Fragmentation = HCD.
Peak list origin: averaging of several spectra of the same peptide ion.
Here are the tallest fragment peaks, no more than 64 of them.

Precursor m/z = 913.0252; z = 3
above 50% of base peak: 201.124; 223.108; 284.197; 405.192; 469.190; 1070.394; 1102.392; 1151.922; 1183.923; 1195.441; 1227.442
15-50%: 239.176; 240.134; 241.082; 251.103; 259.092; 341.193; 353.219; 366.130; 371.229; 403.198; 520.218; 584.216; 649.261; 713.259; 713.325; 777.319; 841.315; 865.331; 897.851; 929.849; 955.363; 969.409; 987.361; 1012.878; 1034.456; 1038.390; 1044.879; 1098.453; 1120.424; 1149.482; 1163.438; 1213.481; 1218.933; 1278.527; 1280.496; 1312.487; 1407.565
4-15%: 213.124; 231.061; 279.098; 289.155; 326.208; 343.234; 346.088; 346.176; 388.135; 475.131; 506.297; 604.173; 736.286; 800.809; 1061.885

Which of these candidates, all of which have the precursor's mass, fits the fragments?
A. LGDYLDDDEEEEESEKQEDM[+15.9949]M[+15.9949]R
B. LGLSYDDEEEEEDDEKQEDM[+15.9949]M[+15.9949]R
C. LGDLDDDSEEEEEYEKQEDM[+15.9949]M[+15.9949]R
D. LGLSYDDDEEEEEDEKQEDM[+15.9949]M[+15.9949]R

D (LGLSYDDDEEEEEDEKQEDM[+15.9949]M[+15.9949]R).

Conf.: 0.99
Labelled peaks:
ion	m/z
internal-SY-CO	223.108
y19-CH4SO 2+	1195.441
y17-CH4SO 2+	1070.394
y17 2+	1102.392
y19 2+	1227.442
y18-CH4SO 2+	1151.922
y3	469.190
y18 2+	1183.923
internal-LS	201.124
b3	284.197
y3-CH4SO	405.192
y6-CH4SO	777.319
y16 2+	1044.879
y6	841.315
y16-CH4SO 2+	1012.878
b4-H2O	353.219
internal-SY	251.103
b4	371.229
y5-CH4SO	649.261
internal-EE	259.092
y8-CH4SO	1034.456
y15-CH4SO 2+	955.363
y5	713.259
y15 2+	987.361
y8	1098.453
y14 2+	929.849
y21-CH4SO 2+	1280.496
y4	584.216
y14-CH4SO 2+	897.851
y19-NH3 2+	1218.933
y9-CH4SO	1149.482
internal-EE-H2O	241.082
y7	969.409
y13 2+	865.331
y4-CH4SO	520.218
y11-CH4SO	1407.565
y21 2+	1312.487
y9	1213.481
y10-CH4SO	1278.527
internal-SYD	366.130
internal-DDD	346.088
y12 2+	800.809
internal-DD	231.061
internal-YD	279.098
y11 2+	736.286
internal-DDDE	475.131
internal-EEE	388.135
a4	343.234